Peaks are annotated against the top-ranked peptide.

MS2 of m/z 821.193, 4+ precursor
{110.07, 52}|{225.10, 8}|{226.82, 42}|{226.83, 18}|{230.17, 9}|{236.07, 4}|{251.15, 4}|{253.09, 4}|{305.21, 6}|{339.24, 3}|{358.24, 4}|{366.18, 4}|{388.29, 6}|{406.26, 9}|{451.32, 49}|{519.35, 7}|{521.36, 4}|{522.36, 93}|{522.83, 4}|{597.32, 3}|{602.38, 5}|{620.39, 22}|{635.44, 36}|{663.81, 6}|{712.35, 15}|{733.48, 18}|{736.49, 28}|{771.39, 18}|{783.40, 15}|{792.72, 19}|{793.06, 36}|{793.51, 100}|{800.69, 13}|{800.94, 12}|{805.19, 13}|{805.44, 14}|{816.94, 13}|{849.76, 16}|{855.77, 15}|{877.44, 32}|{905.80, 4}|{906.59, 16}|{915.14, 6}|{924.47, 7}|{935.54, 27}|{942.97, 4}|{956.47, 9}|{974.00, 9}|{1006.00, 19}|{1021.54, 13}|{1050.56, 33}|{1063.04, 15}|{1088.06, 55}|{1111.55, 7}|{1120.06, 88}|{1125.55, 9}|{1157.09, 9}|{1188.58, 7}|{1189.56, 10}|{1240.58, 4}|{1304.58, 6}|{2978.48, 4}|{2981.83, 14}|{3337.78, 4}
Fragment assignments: 451.32: y1 +K(tmtpro); 522.36: y2 +A; 635.44: y3 +I; 736.49: y4 +T; 793.51: y5 +G; 906.59: y6 +L; 406.26: b1 +(tmtpro)-T; 519.35: b2 +L; 620.39: b3 +T; 733.48: b4 +I; 935.54: b6 +SD; 1050.56: b7 +N(deam); 956.47: b15 2+; 1006.00: b16 2+ +V; 1120.06: b18 2+ +ID; 1188.58: b19 2+ +H; 792.72: b19 3+; 602.38: b3-H2O; 1111.55: b18-NH3 2+; 805.19: parent-CH4SO 4+; 816.94: parent-NH3 4+; 225.10: internal DH-CO; 251.15: internal HL; 253.09: internal DH; 366.18: internal IDH; 110.07: immonium H; 305.21: intact tag; 793.06: b19 3+ M+1; 805.44: parent-CH4SO 4+ M+1
Call: (tmtpro)-TLTISDN(deam)GVGM(ox)TRDEVIDHLGTIAK(tmtpro)
Confidence: firm, 99%
Mods: a TMTpro tag on the N-terminus, deamidation on N7, oxidation on M11 and a TMTpro tag on K25; Calculated monoisotopic mass: 3280.7470 Da; Explained intensity: 64%; Bonds covered: 15 of 24

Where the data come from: Proteolytic enzyme: trypsin. What were the spectra measured on? Orbitrap Fusion Lumos.